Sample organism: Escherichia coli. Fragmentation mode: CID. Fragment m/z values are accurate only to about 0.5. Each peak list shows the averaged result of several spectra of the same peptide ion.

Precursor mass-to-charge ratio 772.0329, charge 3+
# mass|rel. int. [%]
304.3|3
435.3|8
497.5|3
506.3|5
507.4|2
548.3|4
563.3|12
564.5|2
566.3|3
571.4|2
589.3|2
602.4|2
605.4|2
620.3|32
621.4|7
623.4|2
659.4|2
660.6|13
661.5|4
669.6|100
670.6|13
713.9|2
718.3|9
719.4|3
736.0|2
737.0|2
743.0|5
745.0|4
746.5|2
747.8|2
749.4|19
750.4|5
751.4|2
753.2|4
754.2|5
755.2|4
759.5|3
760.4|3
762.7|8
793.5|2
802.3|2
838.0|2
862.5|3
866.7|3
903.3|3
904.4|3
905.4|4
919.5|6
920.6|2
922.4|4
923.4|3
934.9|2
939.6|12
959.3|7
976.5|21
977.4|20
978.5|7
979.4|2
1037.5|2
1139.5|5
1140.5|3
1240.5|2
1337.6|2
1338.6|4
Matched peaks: {"304.3": "y2 +ER", "435.3": "y3 +M", "506.3": "y4 +A", "563.3": "y5 +G", "620.3": "y6 +G", "749.4": "y7 +E", "862.5": "y8 +L", "919.5": "y9 +G", "976.5": "y10 +G", "1139.5": "y11 +Y", "1337.6": "y13 +PT", "669.6": "y13²⁺", "743.0": "y14²⁺ +F", "1338.6": "b12", "718.3": "b14-H2O²⁺ or b14-NH3²⁺", "762.7": "y15-H2O²⁺ or y15-NH3²⁺", "507.4": "y4+i", "621.4": "y6+i", "750.4": "y7+i", "920.6": "y9+i", "1140.5": "y11+i"}
Suggested sequence: TLCVVQEGFPTYGGLEGGAMER
Chance of being right: 99%
Could also be: none
Elemental formula: C100H156N26O33S2; Monoisotopic mass: 2313.0770 Da; Share of listed intensity explained: 61%; Cleavages seen: 12 of 21; Protein match: Tryptophanase (tnaA, P0A853); Order taken from the database: T1-G8, P10-T11, E21-R22